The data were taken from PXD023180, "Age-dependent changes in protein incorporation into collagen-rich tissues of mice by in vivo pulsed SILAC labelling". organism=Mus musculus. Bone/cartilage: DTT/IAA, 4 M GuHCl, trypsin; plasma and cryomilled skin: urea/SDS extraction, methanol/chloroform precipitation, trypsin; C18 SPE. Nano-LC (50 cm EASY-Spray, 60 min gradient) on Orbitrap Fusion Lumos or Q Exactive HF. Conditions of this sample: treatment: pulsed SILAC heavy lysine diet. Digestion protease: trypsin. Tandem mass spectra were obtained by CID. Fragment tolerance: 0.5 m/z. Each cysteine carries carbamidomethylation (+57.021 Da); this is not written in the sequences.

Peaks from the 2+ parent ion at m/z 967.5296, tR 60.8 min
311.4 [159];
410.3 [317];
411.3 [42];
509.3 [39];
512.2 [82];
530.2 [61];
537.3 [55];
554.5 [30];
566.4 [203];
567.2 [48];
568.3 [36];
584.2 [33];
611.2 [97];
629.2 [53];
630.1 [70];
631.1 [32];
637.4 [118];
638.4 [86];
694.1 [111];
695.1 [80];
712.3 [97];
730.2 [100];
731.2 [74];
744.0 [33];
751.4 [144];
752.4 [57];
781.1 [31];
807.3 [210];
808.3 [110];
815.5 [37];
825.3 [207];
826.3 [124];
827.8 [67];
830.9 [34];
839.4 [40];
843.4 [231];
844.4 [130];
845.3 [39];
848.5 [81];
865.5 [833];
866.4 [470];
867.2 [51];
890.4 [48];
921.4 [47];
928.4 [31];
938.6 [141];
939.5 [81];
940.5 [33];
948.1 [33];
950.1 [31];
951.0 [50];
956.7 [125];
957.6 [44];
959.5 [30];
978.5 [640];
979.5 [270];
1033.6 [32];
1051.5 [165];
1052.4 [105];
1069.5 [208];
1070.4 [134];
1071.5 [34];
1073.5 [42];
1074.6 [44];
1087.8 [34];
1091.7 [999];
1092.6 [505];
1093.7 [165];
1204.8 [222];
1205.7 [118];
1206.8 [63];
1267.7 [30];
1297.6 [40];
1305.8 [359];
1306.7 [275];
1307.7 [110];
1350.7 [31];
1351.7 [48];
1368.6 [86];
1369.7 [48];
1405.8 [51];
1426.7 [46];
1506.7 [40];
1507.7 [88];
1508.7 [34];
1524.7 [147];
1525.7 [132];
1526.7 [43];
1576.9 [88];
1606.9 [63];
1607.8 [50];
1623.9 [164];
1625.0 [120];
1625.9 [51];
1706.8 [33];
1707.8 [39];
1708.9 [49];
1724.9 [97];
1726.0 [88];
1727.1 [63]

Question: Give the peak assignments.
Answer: 311.4 -> y3, 410.3 -> y4, 509.3 -> y5, 566.4 -> y6, 637.4 -> y7, 751.4 -> y8, 865.5 -> y9, 978.5 -> y10, 1091.7 -> y11, 1204.8 -> y12, 1305.8 -> y13, 1576.9 -> y16, 530.2 -> b5, 629.2 -> b6, 730.2 -> b7, 843.4 -> b8, 956.7 -> b9, 1069.5 -> b10, 1297.6 -> b12, 1368.6 -> b13, 1524.7 -> b15, 1623.9 -> b16, 1724.9 -> b17, 848.5 -> y9-NH3, 1074.6 -> y11-NH3, 694.1 -> y14-H2O^2, 512.2 -> b5-H2O, 611.2 -> b6-H2O, 712.3 -> b7-H2O, 825.3 -> b8-H2O, 938.6 -> b9-H2O, 1051.5 -> b10-H2O, 1350.7 -> b13-H2O, 1351.7 -> b13-NH3, 1507.7 -> b15-NH3, 1606.9 -> b16-NH3, 1707.8 -> b17-NH3, 815.5 -> a8, 411.3 -> y4 isotope, 567.2 -> y6 isotope, 752.4 -> y8 isotope, 826.3 -> b8-H2O isotope, 844.4 -> b8 isotope, 866.4 -> y9 isotope, 939.5 -> b9-H2O isotope, 957.6 -> b9 isotope, 979.5 -> y10 isotope, 1052.4 -> b10-H2O isotope, 1070.4 -> b10 isotope, 1092.6 -> y11 isotope, 1205.7 -> y12 isotope, 1306.7 -> y13 isotope, 1369.7 -> b13 isotope, 1508.7 -> b15-NH3 isotope, 1525.7 -> b15 isotope, 1607.8 -> b16-NH3 isotope, 1625.0 -> b16 isotope, 1708.9 -> b17-NH3 isotope, 1726.0 -> b17 isotope

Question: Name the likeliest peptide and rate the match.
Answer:
#1 EEVGDVTILINNAGVVTGK[Label:13C(6)] (99%)

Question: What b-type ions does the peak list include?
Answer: b5, b6, b7, b8, b9, b10, b12, b13, b15, b16 and b17.